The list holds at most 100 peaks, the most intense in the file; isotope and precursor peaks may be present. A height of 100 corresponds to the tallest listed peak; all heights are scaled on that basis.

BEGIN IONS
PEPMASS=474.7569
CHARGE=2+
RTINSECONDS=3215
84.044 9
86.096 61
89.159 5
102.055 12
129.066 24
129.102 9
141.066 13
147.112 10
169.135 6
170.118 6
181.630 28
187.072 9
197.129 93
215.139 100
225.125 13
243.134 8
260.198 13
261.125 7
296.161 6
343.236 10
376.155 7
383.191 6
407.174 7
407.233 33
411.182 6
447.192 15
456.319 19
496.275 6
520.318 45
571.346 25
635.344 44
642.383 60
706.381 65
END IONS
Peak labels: 84.044 Imm-E-H2O; 86.096 Imm-L/I; 102.055 a_1+; 129.102 y_1-H2O+; 147.112 y_1+; 187.072 AD internal; 215.139 a_2+; 225.125 b_2-H2O+; 243.134 b_2+; 260.198 y_2+; 261.125 IM(ox) internal; 296.161 b_3-H2O+; 343.236 y_3-CH4SO+; 376.155 DIM(ox) internal; 407.233 y_3+; 447.192 ADIM(ox) internal; 456.319 y_4-CH4SO+; 520.318 y_4+; 571.346 y_5-CH4SO+; 635.344 y_5+; 642.383 y_6-CH4SO+; 706.381 y_6+
Peptide call: EIADIM(ox)LK, probability 0.99
PTMs: oxidation on M6; Molecular formula: C41H73N9O14S; Precursor mass error: -0.6 ppm; Intensity explained: 75%; Bonds covered: 6 of 7; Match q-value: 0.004; Precursor neutral mass: 947.499 Da; Order not fixed by the main ion series: E1-I2

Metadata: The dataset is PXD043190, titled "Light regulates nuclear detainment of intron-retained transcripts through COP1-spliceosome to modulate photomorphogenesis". Species of origin: Arabidopsis thaliana. Immunoprecipitation of tagged DCS proteins, on-bead Lys-C/trypsin digestion, StageTip cleanup; Easy-nLC 1200 with a 35 cm C18 column, 75 min gradient; Orbitrap Eclipse DDA with HCD fragmentation and ion-trap MS2. The sample: genotype: DCS3 overexpression (HA tag); treatment: immunoprecipitation bait DCS3 (HA tag). Cleaved with trypsin. Peptides were fragmented with HCD.